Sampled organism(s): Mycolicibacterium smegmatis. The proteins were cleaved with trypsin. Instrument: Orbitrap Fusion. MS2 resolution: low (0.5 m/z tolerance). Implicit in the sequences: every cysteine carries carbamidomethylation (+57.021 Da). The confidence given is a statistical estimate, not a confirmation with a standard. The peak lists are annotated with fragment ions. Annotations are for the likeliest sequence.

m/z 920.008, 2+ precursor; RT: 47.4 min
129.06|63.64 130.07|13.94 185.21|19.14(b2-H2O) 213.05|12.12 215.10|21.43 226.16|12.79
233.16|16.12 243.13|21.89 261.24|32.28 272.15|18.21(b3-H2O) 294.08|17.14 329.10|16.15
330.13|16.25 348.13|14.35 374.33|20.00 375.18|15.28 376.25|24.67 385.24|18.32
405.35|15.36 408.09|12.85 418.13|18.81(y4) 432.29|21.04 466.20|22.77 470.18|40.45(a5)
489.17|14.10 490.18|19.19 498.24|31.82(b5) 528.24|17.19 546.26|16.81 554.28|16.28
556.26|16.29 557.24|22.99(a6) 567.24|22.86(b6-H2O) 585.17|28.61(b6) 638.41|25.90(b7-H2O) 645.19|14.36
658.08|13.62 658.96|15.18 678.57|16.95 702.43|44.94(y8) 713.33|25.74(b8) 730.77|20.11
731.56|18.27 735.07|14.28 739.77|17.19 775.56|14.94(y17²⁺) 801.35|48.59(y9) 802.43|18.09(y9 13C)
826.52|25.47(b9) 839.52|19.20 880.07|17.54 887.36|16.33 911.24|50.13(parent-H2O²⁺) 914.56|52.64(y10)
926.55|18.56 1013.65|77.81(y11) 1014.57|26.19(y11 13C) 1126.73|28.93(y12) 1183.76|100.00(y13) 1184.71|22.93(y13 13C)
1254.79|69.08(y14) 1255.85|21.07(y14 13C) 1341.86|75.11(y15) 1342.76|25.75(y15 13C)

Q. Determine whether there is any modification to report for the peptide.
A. No, there is none to report.

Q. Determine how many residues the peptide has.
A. Number of residues: 20.

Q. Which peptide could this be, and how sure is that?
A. TTSAHSAGIVIVGGGLAATR
Confidence in the match: very high

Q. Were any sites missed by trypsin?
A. There are none.

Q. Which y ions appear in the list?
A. y4, y8, y9, y10, y11, y12, y13, y14, y15 and y17.